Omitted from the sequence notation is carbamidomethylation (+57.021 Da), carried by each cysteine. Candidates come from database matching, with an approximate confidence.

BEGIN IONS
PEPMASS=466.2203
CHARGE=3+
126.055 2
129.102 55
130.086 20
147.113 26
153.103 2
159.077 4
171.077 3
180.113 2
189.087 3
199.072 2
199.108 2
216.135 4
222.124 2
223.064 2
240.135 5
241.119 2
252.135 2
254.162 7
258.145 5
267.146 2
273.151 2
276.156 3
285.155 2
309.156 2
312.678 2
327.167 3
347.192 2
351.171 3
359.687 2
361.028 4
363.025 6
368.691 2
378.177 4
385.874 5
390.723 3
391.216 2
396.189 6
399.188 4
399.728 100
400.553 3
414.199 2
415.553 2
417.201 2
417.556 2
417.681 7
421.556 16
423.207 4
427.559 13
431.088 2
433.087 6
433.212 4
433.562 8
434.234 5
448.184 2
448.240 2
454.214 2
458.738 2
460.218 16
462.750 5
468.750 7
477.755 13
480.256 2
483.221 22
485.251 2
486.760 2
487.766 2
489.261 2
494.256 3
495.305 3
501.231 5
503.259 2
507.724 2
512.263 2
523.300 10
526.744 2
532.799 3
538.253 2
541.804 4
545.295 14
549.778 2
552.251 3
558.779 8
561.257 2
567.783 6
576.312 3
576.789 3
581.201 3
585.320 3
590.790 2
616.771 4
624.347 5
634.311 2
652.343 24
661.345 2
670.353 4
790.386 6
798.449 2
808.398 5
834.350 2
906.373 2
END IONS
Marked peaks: 147.113 [y1 +K]; 276.156 [y2 +E]; 347.192 [y3 +A]; 448.240 [y4 +T]; 545.295 [y5 +P]; 273.151 [y5^2+]; 798.449 [y7 +PR]; 399.728 [y7^2+]; 526.744 [y9^2+ +SS(ph)]; 590.790 [y10^2+ +K]; 634.311 [y11^2+ +S]; 423.207 [y11^3+]; 561.257 [b10^2+]; 129.102 [y1-H2O]; 130.086 [y1-NH3]; 258.145 [y2-H2O]; 390.723 [y7-H2O^2+]; 391.216 [y7-NH3^2+]; 434.234 [y8-H3PO4^2+]; 477.755 [y9-H3PO4^2+]; 541.804 [y10-H3PO4^2+]; 585.320 [y11-H3PO4^2+]; 199.072 [b2-H2O]; 327.167 [b3-H2O]; 414.199 [b4-H2O]; 501.231 [b5-H3PO4]; 581.201 [b5-H2O]; 834.350 [b7-H2O]; 417.681 [b7-H2O^2+]; 512.263 [b10-H3PO4^2+]; 552.251 [b10-H2O^2+]; 576.789 [b11-H3PO4^2+]; 616.771 [b11-H2O^2+]; 189.087 [a2]; 433.562 [parent-H3PO4^3+]; 460.218 [parent-H2O^3+]; 199.108 [internal PT]; 216.135 [internal SK]; 254.162 [internal PR]; 399.188 [internal PTAE]; 523.300 [internal PRPTA]; 652.343 [internal PRPTAE]
Match: ESKSS(ph)PRPTAEK
Estimated confidence: 98%
Mods: phosphorylation on S5; Formula: C54H94N17O24P; Monoisotopic mass: 1395.6395 Da; Precursor mass error: -0.3 ppm; Measured neutral mass: 1395.639 Da

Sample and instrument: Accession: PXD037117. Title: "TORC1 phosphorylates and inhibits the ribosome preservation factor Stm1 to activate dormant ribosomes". The study covers Saccharomyces cerevisiae and Homo sapiens. Spectra were acquired on Orbitrap Fusion Lumos.